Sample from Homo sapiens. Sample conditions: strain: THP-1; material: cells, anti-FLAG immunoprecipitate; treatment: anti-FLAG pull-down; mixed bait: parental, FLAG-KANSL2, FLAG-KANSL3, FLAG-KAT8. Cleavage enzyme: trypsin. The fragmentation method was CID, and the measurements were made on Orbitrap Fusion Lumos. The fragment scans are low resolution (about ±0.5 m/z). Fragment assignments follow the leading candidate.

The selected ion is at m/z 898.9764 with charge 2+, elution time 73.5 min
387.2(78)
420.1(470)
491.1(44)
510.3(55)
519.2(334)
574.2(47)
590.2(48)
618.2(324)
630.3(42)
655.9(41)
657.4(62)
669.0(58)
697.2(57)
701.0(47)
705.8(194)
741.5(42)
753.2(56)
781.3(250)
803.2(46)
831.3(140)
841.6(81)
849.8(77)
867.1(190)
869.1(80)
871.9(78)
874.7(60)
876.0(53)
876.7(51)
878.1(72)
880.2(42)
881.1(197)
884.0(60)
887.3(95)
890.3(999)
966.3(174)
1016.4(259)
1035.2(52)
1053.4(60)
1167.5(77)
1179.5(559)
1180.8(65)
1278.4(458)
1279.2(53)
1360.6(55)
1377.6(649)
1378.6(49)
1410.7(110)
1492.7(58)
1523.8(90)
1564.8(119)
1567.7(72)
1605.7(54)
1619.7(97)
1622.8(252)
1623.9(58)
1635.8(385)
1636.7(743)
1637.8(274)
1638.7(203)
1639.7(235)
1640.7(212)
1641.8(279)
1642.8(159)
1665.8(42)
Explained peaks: y3 +LVR (387.2), y5 +NE (630.3), y7 +SN (831.3), y9 +NA (1016.4), y10 +Y (1179.5), y11 +V (1278.4), y12 +V (1377.6), b1 +[+304.2071]-D (420.1), b2 +V (519.2), b3 +V (618.2), b4 +Y (781.3), b6 +NA (966.3), b7 +S (1053.4), b8 +N (1167.5), b10 +NE (1410.7), b11 +L (1523.8), b12 +V (1622.8), y12-17 (1360.6), b12-17 (1605.7), a2 (491.1), a4 (753.2), p-18^2+ (890.3), y11 isotope (1279.2), y12 isotope (1378.6), b12 isotope (1623.9)
Possible peptides:
* [+304.2071]-DVVYNASNNELVR	near certain
Modifications: a TMTpro tag on the N-terminus
Calculated monoisotopic mass: 1795.9389 Da
Bond coverage: 10 of 12
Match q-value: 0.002
Species: Homo sapiens
Order not shown by the fragments: N5-A6, N9-E10